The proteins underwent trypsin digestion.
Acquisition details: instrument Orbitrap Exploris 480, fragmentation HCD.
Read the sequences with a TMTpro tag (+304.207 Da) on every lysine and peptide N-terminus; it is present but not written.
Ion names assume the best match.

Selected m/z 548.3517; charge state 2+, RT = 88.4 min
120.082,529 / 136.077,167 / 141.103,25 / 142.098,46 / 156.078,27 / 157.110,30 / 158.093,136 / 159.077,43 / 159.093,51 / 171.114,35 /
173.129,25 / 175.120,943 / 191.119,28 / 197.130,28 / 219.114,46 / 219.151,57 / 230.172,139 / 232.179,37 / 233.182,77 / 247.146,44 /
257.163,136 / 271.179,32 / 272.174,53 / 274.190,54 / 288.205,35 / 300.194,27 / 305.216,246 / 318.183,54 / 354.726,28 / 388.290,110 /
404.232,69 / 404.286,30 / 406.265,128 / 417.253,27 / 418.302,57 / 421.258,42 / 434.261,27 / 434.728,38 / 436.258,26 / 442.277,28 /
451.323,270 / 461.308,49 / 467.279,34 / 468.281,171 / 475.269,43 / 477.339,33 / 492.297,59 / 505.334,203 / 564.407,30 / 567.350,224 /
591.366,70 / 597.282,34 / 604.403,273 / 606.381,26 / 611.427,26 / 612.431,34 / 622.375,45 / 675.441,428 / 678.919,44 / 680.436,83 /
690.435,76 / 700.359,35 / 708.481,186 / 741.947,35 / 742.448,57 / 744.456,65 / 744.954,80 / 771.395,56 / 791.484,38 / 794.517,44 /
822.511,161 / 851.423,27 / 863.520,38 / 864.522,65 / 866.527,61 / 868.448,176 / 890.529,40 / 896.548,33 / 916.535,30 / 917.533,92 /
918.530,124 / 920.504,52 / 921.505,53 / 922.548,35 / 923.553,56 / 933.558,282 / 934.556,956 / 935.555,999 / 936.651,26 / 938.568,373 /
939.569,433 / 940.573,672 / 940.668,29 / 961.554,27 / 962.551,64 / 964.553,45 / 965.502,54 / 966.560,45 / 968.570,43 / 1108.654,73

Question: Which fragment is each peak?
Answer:
175.120,y1+
274.190,y2+
421.258,y3+
492.297,y4+
591.366,y5+
690.435,y6+
406.265,b1+
505.334,b2+
604.403,b3+
675.441,b4+
822.511,b5+
157.110,y1-H2O+
158.093,y1-NH3+
257.163,y2-NH3+
404.232,y3-NH3+
475.269,y4-NH3+
477.339,a2+
794.517,a5+
318.183,internal VAF
417.253,internal VVAF
120.082,imm. F
305.216,cleaved tag

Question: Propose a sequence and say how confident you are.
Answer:
#1 TVVAFVR [99%]

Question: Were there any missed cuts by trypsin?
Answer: It has none.